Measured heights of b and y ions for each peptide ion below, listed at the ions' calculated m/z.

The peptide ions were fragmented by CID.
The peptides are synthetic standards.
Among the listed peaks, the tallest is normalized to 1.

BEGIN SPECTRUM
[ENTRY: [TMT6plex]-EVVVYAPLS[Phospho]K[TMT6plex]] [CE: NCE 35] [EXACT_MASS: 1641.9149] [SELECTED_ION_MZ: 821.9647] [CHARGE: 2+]
peak	mass/charge	abundance	annotation
1	359.213	0.15	b1
2	376.276	0.37	y1
3	458.281	0.19	b2
4	543.274	0.04	y2
5	557.350	0.37	b3
6	642.862	0.01	y9(2+)
7	656.358	0.95	y3
8	753.411	0.31	y4
9	890.518	1.00	b6
10	987.511	0.22	y6
11	1086.580	0.11	y7
12	1100.655	0.05	b8
13	1185.648	0.10	y8
14	1267.654	0.04	b9
15	1284.717	0.03	y9
END SPECTRUM

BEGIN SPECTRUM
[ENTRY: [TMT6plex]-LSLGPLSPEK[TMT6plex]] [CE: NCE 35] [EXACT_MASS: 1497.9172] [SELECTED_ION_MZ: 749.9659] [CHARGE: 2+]
peak	mass/charge	abundance	annotation
1	343.254	0.29	b1
2	376.276	0.33	y1
3	430.286	0.46	b2
4	450.274	0.01	y6(2+)
5	505.318	0.03	y2
6	543.370	0.48	b3
7	600.392	0.67	b4
8	602.371	1.00	y3
9	689.403	0.47	y4
10	697.445	0.03	b5
11	802.487	0.05	y5
12	810.529	0.27	b6
13	897.561	0.56	b7
14	899.540	0.65	y6
15	956.561	0.87	y7
16	1069.646	0.25	y8
17	1123.656	0.23	b9
18	1156.677	0.48	y9
END SPECTRUM

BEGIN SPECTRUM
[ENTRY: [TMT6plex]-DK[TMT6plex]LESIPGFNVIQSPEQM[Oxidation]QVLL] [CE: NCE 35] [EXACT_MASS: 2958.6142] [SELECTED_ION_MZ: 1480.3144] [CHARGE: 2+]
peak	mass/charge	abundance	annotation
1	619.348	0.01	y5
2	702.455	0.05	b2
3	815.539	0.08	b3
4	829.980	0.06	b11(2+)
5	886.522	0.02	b12(2+)
6	944.582	0.23	b4
7	950.551	0.04	b13(2+)
8	973.502	0.14	y8
9	994.067	0.06	b14(2+)
10	1031.614	0.29	b5
11	1042.593	0.02	b15(2+)
12	1060.534	0.09	y9
13	1107.115	0.06	b16(2+)
14	1144.698	1.00	b6
15	1171.144	0.10	b17(2+)
16	1188.593	0.05	y10
17	1241.751	0.03	b7
18	1244.661	0.07	b18(2+)
19	1298.772	0.05	b8
20	1301.677	0.03	y11
21	1308.219	0.01	y21(2+)
22	1308.691	0.18	b19(2+)
23	1358.225	0.34	b20(2+)
24	1400.745	0.03	y12
25	1414.767	0.34	b21(2+)
26	1445.840	0.14	b9
27	1559.883	0.11	b10
28	1658.952	0.25	b11
29	1661.857	0.01	y14
30	1772.036	0.39	b12
31	1815.931	0.39	y16
32	1900.094	0.39	b13
33	1929.015	0.01	y17
34	1987.126	0.24	b14
END SPECTRUM

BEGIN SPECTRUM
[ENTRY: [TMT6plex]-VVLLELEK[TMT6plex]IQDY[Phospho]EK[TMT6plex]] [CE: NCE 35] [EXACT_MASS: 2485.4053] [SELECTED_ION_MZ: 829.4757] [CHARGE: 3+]
peak	mass/charge	abundance	annotation
1	329.239	0.16	b1
2	376.276	0.19	y1
3	428.307	0.19	b2
4	505.318	0.04	y2
5	541.391	0.21	b3
6	654.475	0.17	b4
7	691.955	0.54	b8(2+)
8	731.391	0.20	y7(2+)
9	748.348	1.00	y3
10	783.518	0.33	b5
11	795.913	0.03	y8(2+)
12	812.526	0.25	b10(2+)
13	852.455	0.20	y9(2+)
14	863.375	0.15	y4
15	870.040	0.71	b11(2+)
16	896.602	0.13	b6
17	916.976	0.04	y10(2+)
18	973.518	0.21	y11(2+)
19	991.434	0.07	y5
20	1025.644	0.23	b7
21	1030.060	0.25	y12(2+)
22	1056.076	0.24	b13(2+)
23	1079.594	0.42	y13(2+)
24	1104.518	0.15	y6
25	1382.902	0.02	b8
26	1495.986	0.03	b9
27	1739.072	0.01	b11
END SPECTRUM

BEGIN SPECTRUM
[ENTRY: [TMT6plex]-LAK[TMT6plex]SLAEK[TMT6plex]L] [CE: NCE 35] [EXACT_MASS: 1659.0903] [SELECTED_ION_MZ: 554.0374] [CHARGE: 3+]
peak	mass/charge	abundance	annotation
1	343.254	0.38	b1
2	386.278	0.45	b3(2+)
3	414.291	0.23	b2
4	429.794	0.70	b4(2+)
5	486.336	0.98	b5(2+)
6	489.360	0.68	y2
7	521.855	0.85	b6(2+)
8	586.376	0.63	b7(2+)
9	618.402	0.43	y3
10	623.910	0.28	y7(2+)
11	659.429	1.00	y8(2+)
12	689.440	1.00	y4
13	771.549	0.05	b3
14	802.524	0.23	y5
15	858.581	0.03	b4
16	889.556	0.28	y6
17	971.665	0.05	b5
18	1042.703	0.05	b6
19	1171.745	0.08	b7
END SPECTRUM

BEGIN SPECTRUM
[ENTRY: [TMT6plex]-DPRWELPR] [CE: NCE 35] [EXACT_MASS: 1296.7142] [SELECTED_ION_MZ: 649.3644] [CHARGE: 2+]
peak	mass/charge	abundance	annotation
1	345.197	0.12	b1
2	385.256	0.03	y3
3	477.269	1.00	y7(2+)
4	700.378	0.03	y5
5	913.473	0.02	b5
6	953.532	0.14	y7
END SPECTRUM

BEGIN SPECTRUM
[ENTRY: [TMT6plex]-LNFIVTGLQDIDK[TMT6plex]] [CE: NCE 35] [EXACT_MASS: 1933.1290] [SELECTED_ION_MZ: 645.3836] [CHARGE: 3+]
peak	mass/charge	abundance	annotation
1	343.254	0.01	b1
2	376.276	0.28	y1
3	424.240	0.06	y5(2+)
4	457.297	0.02	b2
5	480.782	0.03	y6(2+)
6	491.303	1.00	y2
7	509.293	0.02	y7(2+)
8	559.816	0.09	y8(2+)
9	604.366	0.28	b3
10	609.351	0.05	y9(2+)
11	665.893	0.48	y10(2+)
12	717.450	0.13	b4
13	719.414	0.34	y4
14	816.518	0.39	b5
15	847.472	0.15	y5
16	917.566	0.15	b6
17	960.556	0.02	y6
18	974.587	0.15	b7
19	1017.578	0.01	y7
20	1087.671	0.15	b8
21	1330.757	0.03	b10
END SPECTRUM

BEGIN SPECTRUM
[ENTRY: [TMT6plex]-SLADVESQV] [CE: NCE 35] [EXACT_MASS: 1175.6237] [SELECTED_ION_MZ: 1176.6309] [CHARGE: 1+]
peak	mass/charge	abundance	annotation
1	430.286	0.09	b2
2	501.323	0.14	b3
3	616.350	1.00	b4
4	715.419	0.44	b5
5	844.461	0.84	b6
6	860.436	0.01	y8
7	931.493	0.37	b7
8	1059.552	0.66	b8
END SPECTRUM

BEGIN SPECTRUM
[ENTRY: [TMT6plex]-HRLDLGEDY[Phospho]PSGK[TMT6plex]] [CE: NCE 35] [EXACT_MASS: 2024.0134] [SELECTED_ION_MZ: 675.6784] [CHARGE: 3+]
peak	mass/charge	abundance	annotation
1	262.169	0.02	b2(2+)
2	309.195	0.02	y4(2+)
3	318.711	0.01	b3(2+)
4	367.229	0.04	b1
5	376.276	0.38	y1
6	430.709	0.02	y5(2+)
7	432.766	0.04	b5(2+)
8	433.297	0.06	y2
9	461.277	0.07	b6(2+)
10	488.223	0.02	y6(2+)
11	520.329	0.07	y3
12	523.330	0.02	b2
13	525.798	0.22	b7(2+)
14	552.744	0.01	y7(2+)
15	581.255	0.04	y8(2+)
16	583.312	1.00	b8(2+)
17	617.382	0.32	y4
18	636.414	0.05	b3
19	637.797	0.13	y9(2+)
20	695.310	0.01	y10(2+)
21	704.827	0.29	b9(2+)
22	751.441	0.04	b4
23	753.353	0.03	b10(2+)
24	825.380	0.02	b12(2+)
25	829.903	0.01	y12(2+)
26	860.412	0.31	y5
27	864.525	0.02	b5
28	921.547	0.01	b6
29	975.439	0.08	y6
30	1161.503	0.03	y8
31	1165.616	0.01	b8
32	1274.587	0.04	y9
END SPECTRUM